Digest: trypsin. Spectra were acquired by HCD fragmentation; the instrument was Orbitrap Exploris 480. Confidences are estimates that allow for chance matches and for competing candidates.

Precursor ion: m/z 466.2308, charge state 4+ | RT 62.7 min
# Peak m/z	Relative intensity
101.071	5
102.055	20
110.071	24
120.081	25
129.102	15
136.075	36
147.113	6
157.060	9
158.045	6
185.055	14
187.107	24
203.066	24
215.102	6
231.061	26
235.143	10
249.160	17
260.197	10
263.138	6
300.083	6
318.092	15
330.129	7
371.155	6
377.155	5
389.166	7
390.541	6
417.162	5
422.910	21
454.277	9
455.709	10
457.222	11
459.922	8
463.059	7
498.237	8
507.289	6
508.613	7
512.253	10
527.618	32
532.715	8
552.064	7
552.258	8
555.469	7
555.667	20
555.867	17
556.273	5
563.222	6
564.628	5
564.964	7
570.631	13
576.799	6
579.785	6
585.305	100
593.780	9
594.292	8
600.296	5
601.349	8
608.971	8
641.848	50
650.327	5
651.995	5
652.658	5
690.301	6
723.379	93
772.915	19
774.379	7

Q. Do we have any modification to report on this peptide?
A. Yes. What should be reported: deamidation on N2.

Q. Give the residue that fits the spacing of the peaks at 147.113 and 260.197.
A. Measured gap 113.084 versus residue mass 113.084: a match to leucine or isoleucine (L/I).

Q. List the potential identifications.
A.
- SN[+0.9840]DVYLPRDEAFGHLK (0.98)

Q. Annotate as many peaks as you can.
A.
immonium E: 102.055
immonium H: 110.071
immonium F: 120.081
y1-H2O: 129.102
immonium Y: 136.075
y1: 147.113
b2-H2O: 185.055
int DV-CO: 187.107
b2: 203.066
int DV: 215.102
int N[+0.9840]D: 231.061
int VY-CO: 235.143
y2: 260.197
int VY: 263.138
b3-H2O: 300.083
b3: 318.092
int N[+0.9840]DV: 330.129
a4: 389.166
y10^3+: 390.541
b4: 417.162
y4: 454.277
y10-NH3^2+: 576.799
y10^2+: 585.305
y5: 601.349
y11^2+: 641.848
y12^2+: 723.379
y13^2+: 772.915

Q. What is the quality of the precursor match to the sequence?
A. Compared with the calculated m/z (466.2324), the error amounts to -3.5 ppm.

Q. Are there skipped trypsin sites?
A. 1; cleavage was missed after R8.